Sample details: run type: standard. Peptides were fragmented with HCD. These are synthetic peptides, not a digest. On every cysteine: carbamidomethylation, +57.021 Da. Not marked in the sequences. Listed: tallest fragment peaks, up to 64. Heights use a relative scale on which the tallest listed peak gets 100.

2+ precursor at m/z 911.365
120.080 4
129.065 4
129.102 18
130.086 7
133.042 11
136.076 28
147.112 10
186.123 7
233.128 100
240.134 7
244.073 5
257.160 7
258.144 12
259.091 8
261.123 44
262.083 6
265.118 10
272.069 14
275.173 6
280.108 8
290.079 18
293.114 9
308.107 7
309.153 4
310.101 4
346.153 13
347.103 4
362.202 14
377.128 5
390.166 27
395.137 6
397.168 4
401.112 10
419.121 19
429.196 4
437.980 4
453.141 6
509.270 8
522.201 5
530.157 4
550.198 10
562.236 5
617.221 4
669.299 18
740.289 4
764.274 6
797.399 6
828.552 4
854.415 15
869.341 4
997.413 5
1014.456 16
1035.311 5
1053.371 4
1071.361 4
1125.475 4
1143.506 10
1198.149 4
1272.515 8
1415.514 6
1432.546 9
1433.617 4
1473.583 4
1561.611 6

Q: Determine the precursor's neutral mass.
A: Taking the proton mass 1.00728 off the m/z and then multiplying by 2 gives 1820.715 Da.

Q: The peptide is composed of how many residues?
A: Residue count: 14.

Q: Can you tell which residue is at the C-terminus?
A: Residue: lysine (K).

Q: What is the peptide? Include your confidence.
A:
- PYECEECGKCFSQK: 99%

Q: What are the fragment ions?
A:
120.080 → imm. F
129.102 → y1-H2O
130.086 → y1-NH3
133.042 → imm. C(cam)
136.076 → imm. Y
147.112 → y1
186.123 → internal GK
233.128 → a2
257.160 → y2-H2O
258.144 → y2-NH3
259.091 → internal EE
261.123 → b2
262.083 → internal EC-CO
265.118 → internal YE-CO
272.069 → internal EC-H2O
275.173 → y2
290.079 → internal EC
293.114 → internal YE
308.107 → internal CF
346.153 → internal CGK
347.103 → internal ECG
362.202 → y3
377.128 → internal CFS-H2O
390.166 → b3
395.137 → internal CFS
401.112 → internal ECE-H2O
419.121 → internal ECE
453.141 → internal YEC
509.270 → y4
522.201 → a4
550.198 → b4
669.299 → y5
797.399 → y6
854.415 → y7
997.413 → y8-NH3
1014.456 → y8
1125.475 → y9-H2O
1143.506 → y9
1272.515 → y10
1415.514 → y11-NH3
1432.546 → y11
1561.611 → y12

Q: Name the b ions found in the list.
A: b2, b3 and b4.

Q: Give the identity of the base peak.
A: You are looking at a2 at m/z 233.128, which corresponds to the first 2 residues (PY), charge 1+, minus CO.